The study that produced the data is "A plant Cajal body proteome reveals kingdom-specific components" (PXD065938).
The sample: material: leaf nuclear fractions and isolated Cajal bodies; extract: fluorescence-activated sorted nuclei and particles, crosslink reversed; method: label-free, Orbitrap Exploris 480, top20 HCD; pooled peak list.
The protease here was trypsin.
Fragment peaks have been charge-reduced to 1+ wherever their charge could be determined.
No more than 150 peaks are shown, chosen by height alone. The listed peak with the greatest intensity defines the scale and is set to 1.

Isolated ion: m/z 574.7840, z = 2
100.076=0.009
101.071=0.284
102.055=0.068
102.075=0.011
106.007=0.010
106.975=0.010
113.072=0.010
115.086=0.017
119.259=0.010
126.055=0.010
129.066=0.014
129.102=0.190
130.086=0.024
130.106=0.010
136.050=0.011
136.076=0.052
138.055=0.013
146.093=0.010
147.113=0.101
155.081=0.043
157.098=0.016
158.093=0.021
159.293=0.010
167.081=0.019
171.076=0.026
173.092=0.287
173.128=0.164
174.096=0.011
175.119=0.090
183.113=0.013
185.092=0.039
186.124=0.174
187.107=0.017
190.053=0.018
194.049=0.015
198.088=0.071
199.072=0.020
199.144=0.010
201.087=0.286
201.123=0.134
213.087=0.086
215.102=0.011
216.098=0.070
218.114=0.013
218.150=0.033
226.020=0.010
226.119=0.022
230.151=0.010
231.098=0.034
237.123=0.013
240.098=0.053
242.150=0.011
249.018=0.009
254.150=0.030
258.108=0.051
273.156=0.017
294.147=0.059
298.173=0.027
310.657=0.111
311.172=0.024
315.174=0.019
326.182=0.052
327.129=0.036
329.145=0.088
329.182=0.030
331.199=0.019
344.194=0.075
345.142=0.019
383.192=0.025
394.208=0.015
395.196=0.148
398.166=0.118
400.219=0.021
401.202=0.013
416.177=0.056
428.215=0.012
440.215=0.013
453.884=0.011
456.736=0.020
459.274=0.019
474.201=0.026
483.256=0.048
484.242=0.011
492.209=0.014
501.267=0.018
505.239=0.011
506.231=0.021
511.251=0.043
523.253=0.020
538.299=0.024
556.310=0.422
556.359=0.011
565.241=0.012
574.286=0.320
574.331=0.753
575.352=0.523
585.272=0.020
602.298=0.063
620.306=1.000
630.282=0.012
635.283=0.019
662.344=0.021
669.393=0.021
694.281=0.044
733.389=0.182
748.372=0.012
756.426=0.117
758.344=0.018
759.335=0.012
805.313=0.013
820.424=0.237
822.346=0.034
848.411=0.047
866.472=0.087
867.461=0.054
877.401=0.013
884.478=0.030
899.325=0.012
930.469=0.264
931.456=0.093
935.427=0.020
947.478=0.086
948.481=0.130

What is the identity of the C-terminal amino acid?
It is lysine (K).

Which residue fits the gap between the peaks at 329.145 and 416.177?
The residue mass of serine (S) is 87.032, which matches the gap of 87.032.

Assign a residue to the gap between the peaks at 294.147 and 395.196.
The gap comes to 101.049. The residue that fits is threonine (T), residue mass 101.048.

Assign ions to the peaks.
y1 = 147.113 | y2 = 294.147 | y3 = 395.196 | y4 = 523.253 | y5 = 620.306 | y5²⁺ = 310.657 | y6 = 733.389 | y7 = 820.424 | y8 = 948.481 | b2 = 201.087 | b3 = 329.145 | b4 = 416.177 | y1-H2O = 129.102 | y1-NH3 = 130.086 | y2-CH4SO = 230.151 | y3-CH4SO = 331.199 | y4-H2O = 505.239 | y4-NH3 = 506.231 | y5-CH4SO = 556.310 | y5-H2O = 602.298 | y6-CH4SO = 669.393 | y7-CH4SO = 756.426 | y8-CH4SO = 884.478 | y8-H2O = 930.469 | y8-NH3 = 931.456 | b4-H2O = 398.166 | b5-H2O = 511.251 | a2 = 173.092 | internal-SL-CO = 173.128 | internal-SL-H2O = 183.113 | internal-QS-H2O = 198.088 | internal-SL = 201.123 | internal-QS = 216.098 | internal-PQ = 226.119 | internal-EQ-H2O = 240.098 | internal-EQ = 258.108 | internal-SLP = 298.173 | internal-QSL-H2O = 311.172 | internal-EQS-H2O = 327.129 | internal-QSL = 329.182 | internal-EQS = 345.142 | internal-PQTM[+15.9949] = 474.201 | Q immonium = 101.071 | E immonium = 102.055 | Q immonium+i = 102.075 | y1-H2O+i = 130.106 | a2+i = 174.096

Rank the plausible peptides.
AEQSLPQTM[+15.9949]K (prob. 99%)